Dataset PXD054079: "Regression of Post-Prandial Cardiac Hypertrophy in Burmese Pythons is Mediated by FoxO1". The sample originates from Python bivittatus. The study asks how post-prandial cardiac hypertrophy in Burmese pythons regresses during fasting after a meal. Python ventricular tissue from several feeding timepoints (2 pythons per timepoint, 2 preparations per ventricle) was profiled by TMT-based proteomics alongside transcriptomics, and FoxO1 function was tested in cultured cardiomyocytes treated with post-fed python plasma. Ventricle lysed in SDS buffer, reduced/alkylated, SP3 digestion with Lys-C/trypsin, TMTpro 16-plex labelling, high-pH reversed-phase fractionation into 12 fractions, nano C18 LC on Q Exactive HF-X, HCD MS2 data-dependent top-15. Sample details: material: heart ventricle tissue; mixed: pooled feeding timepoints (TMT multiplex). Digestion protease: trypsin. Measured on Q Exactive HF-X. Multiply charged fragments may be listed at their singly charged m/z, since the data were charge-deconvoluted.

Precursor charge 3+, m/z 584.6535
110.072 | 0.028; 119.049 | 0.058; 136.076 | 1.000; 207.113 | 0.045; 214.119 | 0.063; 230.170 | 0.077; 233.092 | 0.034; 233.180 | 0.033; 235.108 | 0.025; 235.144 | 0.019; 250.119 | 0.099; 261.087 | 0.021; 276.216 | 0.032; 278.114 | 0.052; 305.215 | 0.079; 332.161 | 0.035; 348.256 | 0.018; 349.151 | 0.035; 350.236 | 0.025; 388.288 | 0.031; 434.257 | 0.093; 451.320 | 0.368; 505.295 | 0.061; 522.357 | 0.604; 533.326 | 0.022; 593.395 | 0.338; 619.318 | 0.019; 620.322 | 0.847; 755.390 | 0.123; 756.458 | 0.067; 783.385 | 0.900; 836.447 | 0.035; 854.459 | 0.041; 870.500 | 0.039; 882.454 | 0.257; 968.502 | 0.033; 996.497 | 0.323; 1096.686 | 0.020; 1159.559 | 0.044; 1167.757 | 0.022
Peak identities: 451.320 [y1], 522.357 [y2], 593.395 [y3], 756.458 [y4], 870.500 [y5], 434.257 [b1], 505.295 [b2], 620.322 [b3], 783.385 [b4], 882.454 [b5], 996.497 [b6], 1159.559 [b7], 755.390 [a4], 854.459 [a5], 968.502 [a6], 207.113 [int(YA-CO)], 214.119 [int(VN)], 235.108 [int(YA)], 250.119 [int(NY-CO)], 278.114 [int(NY)], 349.151 [int(NYA)], 136.076 [Imm-Y], 305.215 [tag ion]
Ranking:
1. [TMTpro]-EADYVNYAAK[TMTpro]	99%
Formula: C67[13C]14H124N14[15N]4O24
Calculated monoisotopic mass: 1750.9387 Da
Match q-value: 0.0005
Neutral mass: 1750.939 Da
Order taken from the database: none